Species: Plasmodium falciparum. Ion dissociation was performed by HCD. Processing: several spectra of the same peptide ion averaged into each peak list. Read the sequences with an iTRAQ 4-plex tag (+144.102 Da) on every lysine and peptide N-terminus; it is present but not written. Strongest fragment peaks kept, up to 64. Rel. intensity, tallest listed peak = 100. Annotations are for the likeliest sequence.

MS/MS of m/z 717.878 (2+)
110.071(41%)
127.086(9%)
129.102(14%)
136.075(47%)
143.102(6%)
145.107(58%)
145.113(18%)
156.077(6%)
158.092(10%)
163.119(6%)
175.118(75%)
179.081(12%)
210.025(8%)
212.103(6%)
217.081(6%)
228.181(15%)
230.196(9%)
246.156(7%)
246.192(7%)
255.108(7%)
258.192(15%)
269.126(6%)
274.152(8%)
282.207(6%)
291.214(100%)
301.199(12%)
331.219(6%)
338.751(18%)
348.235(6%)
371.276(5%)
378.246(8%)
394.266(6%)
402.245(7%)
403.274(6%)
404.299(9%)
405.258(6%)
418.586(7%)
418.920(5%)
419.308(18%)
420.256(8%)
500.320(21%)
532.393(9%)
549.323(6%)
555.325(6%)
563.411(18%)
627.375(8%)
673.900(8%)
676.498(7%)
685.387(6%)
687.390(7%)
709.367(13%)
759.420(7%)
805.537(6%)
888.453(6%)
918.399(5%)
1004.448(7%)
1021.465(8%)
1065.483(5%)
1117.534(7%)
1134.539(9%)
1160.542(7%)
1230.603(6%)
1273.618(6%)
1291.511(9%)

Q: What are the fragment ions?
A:
175.12 y1 +R
331.22 y2 +R
258.19 b1 +L
371.28 b2 +L
500.32 b3 +E
759.42 b5 +MQ
888.45 b6 +E
158.09 y1-17
918.40 y7-17
1160.54 y9-17
230.20 a1
709.37 precursor-17(2+)
145.11 whole tag

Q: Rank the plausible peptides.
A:
- LLEMQESERR | confident, 99%

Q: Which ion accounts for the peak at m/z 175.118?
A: The peak at m/z 175.118 is assigned to y1, which represents the last residue (R), charge 1+.

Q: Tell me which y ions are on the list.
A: y1 and y2.

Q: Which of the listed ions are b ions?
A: b1, b2, b3, b5 and b6.